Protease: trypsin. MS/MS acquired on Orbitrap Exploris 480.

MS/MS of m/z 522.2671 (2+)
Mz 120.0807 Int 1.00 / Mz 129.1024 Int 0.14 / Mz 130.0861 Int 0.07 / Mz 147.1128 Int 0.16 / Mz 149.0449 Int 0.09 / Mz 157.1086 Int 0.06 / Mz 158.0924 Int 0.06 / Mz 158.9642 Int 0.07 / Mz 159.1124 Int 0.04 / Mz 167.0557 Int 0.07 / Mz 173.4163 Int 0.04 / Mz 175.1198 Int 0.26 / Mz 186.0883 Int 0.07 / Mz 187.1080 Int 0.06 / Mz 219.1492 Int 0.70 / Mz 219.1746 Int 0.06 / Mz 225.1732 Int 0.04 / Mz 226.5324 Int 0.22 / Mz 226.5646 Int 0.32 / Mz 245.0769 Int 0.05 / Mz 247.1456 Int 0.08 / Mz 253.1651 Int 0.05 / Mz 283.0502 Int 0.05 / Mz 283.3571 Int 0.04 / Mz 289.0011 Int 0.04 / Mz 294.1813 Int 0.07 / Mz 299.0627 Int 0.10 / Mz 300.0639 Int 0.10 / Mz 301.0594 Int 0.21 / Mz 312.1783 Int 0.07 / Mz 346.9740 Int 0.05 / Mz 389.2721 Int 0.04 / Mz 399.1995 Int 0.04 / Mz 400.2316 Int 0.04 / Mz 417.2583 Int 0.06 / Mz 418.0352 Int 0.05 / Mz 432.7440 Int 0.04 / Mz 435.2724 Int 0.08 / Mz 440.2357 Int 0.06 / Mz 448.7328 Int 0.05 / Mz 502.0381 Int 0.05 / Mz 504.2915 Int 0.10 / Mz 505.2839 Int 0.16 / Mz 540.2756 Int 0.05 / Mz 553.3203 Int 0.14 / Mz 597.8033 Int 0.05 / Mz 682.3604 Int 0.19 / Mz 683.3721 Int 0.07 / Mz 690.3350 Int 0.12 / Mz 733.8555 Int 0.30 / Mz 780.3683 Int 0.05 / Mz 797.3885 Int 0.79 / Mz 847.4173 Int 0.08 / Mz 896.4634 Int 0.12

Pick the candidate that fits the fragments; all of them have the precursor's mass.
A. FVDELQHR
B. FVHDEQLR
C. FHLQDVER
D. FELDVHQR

FVDELQHR (A). Count of matched b and y ions: 10 for A, 6 for B, 3 for C and 4 for D.

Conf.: 99%
Marked peaks:
  120.0807 imm. F
  157.1086 y1-H2O
  158.0924 y1-NH3
  175.1198 y1
  219.1492 a2
  245.0769 DE internal
  247.1456 b2
  312.1783 y2
  399.1995 y6++
  440.2357 y3
  448.7328 y7++
  553.3203 y4
  682.3604 y5
  780.3683 y6-NH3
  797.3885 y6
  896.4634 y7